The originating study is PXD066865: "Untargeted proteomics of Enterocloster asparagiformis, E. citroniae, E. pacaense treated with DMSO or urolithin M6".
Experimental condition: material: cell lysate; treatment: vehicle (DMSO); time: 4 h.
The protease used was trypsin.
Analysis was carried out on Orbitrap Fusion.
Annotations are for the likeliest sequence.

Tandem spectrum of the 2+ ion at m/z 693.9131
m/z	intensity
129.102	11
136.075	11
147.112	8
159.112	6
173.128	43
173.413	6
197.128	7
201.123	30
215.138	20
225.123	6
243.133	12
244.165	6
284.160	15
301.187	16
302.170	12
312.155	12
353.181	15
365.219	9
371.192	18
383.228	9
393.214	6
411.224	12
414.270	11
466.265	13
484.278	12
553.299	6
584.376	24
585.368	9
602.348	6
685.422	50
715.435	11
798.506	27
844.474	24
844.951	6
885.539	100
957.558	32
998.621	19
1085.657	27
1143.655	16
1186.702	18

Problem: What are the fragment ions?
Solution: 129.10 y(1)-H2O, 147.11 y(1), 173.13 a(2), 197.13 internal LT-H2O, 201.12 b(2), 215.14 internal LT, 244.17 y(2), 284.16 b(3)-H2O, 301.19 y(3), 302.17 b(3), 371.19 b(4)-H2O, 414.27 y(4), 484.28 b(5)-H2O, 584.38 y(6), 685.42 y(7), 798.51 y(8), 885.54 y(9), 998.62 y(10), 1085.66 y(11), 1143.66 b(12), 1186.70 y(12)

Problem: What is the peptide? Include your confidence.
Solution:
  SLTSLSITGLLGPK - confident, 99%

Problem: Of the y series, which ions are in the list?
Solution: y1, y2, y3, y4, y6, y7, y8, y9, y10, y11 and y12.

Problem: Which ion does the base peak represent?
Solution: The signal at m/z 885.539 corresponds to y(9), namely the last 9 residues (SITGLLGPK), charge 1+.

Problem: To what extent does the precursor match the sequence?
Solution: The calculated m/z comes out at 693.9138, for an error of -1.0 ppm.

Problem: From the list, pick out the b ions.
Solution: b2, b3 and b12.